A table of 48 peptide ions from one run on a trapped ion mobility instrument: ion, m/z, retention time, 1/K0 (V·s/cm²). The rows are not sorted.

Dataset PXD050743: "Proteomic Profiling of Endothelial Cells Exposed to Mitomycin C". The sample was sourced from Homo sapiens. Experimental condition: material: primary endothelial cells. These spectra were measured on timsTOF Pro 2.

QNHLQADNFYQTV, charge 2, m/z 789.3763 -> 1/K0 1.019, RT 28.7 min
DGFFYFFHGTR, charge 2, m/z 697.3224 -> 1/K0 0.959, RT 51.6 min
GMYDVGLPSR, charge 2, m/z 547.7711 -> 1/K0 0.864, RT 27.3 min
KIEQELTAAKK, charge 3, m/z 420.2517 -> 1/K0 0.715, RT 8.5 min
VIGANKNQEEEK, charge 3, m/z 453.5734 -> 1/K0 0.750, RT 5.9 min
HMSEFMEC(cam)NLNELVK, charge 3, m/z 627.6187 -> 1/K0 0.907, RT 41.7 min
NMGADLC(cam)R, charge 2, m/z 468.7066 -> 1/K0 0.795, RT 11.7 min
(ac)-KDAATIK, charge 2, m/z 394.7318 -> 1/K0 0.718, RT 10.6 min
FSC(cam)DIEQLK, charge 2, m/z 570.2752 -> 1/K0 0.901, RT 24.0 min
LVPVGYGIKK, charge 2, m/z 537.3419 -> 1/K0 0.891, RT 19.2 min
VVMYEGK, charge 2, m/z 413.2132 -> 1/K0 0.762, RT 11.1 min
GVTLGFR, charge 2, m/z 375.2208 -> 1/K0 0.723, RT 24.8 min
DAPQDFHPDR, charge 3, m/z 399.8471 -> 1/K0 0.722, RT 10.2 min
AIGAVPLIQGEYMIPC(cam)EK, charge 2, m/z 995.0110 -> 1/K0 1.185, RT 52.8 min
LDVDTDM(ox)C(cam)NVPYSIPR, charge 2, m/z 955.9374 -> 1/K0 1.095, RT 33.9 min
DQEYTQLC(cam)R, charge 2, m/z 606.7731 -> 1/K0 0.894, RT 13.5 min
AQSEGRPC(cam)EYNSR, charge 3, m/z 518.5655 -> 1/K0 0.769, RT 6.2 min
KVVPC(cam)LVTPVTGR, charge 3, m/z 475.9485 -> 1/K0 0.781, RT 27.2 min
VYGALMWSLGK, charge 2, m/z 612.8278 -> 1/K0 0.898, RT 48.7 min
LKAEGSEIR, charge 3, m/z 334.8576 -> 1/K0 0.712, RT 7.7 min
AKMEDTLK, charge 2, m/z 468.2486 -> 1/K0 0.827, RT 8.1 min
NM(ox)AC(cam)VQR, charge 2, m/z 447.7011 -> 1/K0 0.775, RT 5.5 min
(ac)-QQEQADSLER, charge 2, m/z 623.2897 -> 1/K0 0.929, RT 15.1 min
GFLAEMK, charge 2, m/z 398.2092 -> 1/K0 0.747, RT 24.6 min
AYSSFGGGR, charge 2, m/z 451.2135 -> 1/K0 0.793, RT 10.1 min
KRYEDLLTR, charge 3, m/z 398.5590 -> 1/K0 0.744, RT 14.2 min
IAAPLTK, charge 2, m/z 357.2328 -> 1/K0 0.739, RT 13.7 min
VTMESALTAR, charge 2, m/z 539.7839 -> 1/K0 0.849, RT 21.4 min
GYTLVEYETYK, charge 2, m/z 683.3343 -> 1/K0 0.944, RT 29.8 min
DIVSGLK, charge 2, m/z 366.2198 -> 1/K0 0.711, RT 19.8 min
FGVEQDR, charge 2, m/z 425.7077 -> 1/K0 0.757, RT 10.4 min
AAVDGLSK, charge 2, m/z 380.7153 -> 1/K0 0.725, RT 9.4 min
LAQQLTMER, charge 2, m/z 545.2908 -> 1/K0 0.858, RT 17.1 min
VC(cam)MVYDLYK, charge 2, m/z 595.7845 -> 1/K0 0.895, RT 34.1 min
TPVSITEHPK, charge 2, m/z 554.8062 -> 1/K0 0.903, RT 10.8 min
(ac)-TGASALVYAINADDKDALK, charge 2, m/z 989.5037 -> 1/K0 1.212, RT 30.2 min
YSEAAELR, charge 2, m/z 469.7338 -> 1/K0 0.814, RT 11.1 min
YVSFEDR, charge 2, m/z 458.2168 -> 1/K0 0.803, RT 15.0 min
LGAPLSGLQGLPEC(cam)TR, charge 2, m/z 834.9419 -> 1/K0 1.046, RT 41.8 min
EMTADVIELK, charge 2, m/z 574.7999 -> 1/K0 0.898, RT 32.7 min
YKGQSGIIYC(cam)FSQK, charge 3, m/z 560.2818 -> 1/K0 0.824, RT 26.6 min
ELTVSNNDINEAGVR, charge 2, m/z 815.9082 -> 1/K0 1.018, RT 22.0 min
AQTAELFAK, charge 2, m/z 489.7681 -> 1/K0 0.817, RT 19.4 min
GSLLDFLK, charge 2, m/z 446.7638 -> 1/K0 0.810, RT 54.9 min
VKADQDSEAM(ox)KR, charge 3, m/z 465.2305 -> 1/K0 0.759, RT 5.1 min
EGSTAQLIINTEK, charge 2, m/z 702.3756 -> 1/K0 0.968, RT 24.7 min
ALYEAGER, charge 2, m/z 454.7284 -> 1/K0 0.784, RT 10.4 min
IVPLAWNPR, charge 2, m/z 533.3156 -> 1/K0 0.852, RT 37.8 min